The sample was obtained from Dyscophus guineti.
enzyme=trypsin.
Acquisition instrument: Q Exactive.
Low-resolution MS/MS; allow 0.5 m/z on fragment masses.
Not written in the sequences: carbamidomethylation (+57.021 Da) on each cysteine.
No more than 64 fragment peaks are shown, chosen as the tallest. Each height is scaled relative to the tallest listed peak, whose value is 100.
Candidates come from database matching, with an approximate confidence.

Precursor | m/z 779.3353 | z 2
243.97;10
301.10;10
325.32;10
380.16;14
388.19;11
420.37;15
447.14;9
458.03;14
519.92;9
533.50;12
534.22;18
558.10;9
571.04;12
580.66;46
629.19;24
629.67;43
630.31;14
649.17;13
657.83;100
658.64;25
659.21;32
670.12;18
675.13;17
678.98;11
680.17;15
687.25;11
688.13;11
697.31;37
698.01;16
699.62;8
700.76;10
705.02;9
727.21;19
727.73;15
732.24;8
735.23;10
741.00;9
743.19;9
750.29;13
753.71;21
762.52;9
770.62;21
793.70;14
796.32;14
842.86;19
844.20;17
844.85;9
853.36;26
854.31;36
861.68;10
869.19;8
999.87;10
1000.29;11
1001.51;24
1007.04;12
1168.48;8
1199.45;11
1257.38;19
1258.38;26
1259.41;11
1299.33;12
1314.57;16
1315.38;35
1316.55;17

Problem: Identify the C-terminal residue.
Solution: K = lysine.

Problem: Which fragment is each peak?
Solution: 447.14 = y4 | 534.22 = y5 +S | 697.31 = y6 +Y | 796.32 = y7 +V | 853.36 = y8 +G | 580.66 = y10++ +CF | 629.67 = y11++ +P | 1314.57 = y12 +G | 657.83 = y12++ | 243.97 = b2 +NE | 301.10 = b3 +G | 558.10 = b5 +PC | 380.16 = b4-H2O | 687.25 = b6-H2O

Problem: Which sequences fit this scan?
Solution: NEGPCFGVYSNGEK
Posterior probability: 0.99
Other candidates: n/a

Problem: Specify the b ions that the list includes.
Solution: b2, b3 and b5.